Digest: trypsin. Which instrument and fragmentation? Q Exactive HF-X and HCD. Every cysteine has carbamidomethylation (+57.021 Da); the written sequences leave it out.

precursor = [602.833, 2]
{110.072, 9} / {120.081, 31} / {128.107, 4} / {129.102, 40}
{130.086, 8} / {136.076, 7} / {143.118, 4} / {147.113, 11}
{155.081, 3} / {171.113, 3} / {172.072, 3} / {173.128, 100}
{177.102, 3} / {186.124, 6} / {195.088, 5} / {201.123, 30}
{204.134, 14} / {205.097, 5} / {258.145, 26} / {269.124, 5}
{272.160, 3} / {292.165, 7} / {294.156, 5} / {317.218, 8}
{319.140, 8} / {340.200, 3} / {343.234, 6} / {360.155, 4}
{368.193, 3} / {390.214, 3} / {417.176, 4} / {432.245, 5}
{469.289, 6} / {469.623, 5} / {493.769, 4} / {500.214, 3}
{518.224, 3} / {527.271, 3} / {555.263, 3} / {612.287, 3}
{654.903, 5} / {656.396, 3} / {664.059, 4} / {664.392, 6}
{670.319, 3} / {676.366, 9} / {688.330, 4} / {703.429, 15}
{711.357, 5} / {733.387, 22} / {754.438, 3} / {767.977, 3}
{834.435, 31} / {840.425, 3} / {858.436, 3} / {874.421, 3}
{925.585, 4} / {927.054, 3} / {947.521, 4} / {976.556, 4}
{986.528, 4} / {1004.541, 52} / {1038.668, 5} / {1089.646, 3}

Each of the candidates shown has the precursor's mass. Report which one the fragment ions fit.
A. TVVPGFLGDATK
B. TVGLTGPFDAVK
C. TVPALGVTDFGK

Which one? B, TVGLTGPFDAVK. b and y ions matched in the spectrum: 3 for A, 10 for B and 4 for C.

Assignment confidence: near certain, 99%
Ions assigned:
ion	m/z
imm(F)	120.081
y1-H2O	129.102
y1-NH3	130.086
int. GL-CO	143.118
y1	147.113
int. GP	155.081
int. GL	171.113
a2	173.128
b2	201.123
b3	258.145
int. GLT	272.160
y3	317.218
int. PFD	360.155
int. GPFD	417.176
y4	432.245
y10-H2O²⁺	493.769
y6	676.366
y7	733.387
y8	834.435
y9	947.521
y10-H2O	986.528
y10	1004.541